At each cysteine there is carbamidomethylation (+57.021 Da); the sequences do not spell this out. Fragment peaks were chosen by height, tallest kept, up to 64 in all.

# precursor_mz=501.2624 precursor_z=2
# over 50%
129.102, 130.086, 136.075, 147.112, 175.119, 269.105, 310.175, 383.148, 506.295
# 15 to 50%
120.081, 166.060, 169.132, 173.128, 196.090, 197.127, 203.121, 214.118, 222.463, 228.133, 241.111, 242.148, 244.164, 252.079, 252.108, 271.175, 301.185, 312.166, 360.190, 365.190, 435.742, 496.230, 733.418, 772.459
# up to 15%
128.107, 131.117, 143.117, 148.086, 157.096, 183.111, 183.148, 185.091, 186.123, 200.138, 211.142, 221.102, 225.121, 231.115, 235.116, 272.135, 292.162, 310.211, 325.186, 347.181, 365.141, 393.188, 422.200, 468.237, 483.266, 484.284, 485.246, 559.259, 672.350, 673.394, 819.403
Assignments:
- 147.112: y1 +K
- 310.175: y2 +Y
- 506.295: y4 +PV
- 733.418: y6 +NI
- 435.742: y7++ +H
- 269.105: b2 +MH
- 383.148: b3 +N
- 496.230: b4 +I
- 129.102: y1-H2O
- 130.086: y1-NH3
- 292.162: y2-H2O
- 365.141: b3-H2O
- 241.111: a2
- 468.237: a4
- 169.132: internal PV-CO
- 183.148: internal IP-CO
- 197.127: internal PV
- 200.138: internal NI-CO
- 211.142: internal IP
- 228.133: internal NI
- 252.108: internal HN
- 310.211: internal IPV
- 325.186: internal NIP
- 360.190: internal PVY
- 365.190: internal HNI
- 136.075: Imm-Y
Top hit: MHNIPVYK
P(correct): 99%
Modified residues: none | Formula: C46H72N12O11S | Mass error: -6.2 ppm | Share of listed intensity explained: 61% | Backbone bonds with an ion: 6 of 7 | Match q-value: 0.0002 | Measured neutral mass: 1000.510 Da

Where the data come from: In terms of species, the sample is from Mus musculus. Conditions of this sample: material: male germ cells; fraction: fraction 4. The sample was digested using trypsin. How were the spectra acquired? On Q Exactive HF, using HCD.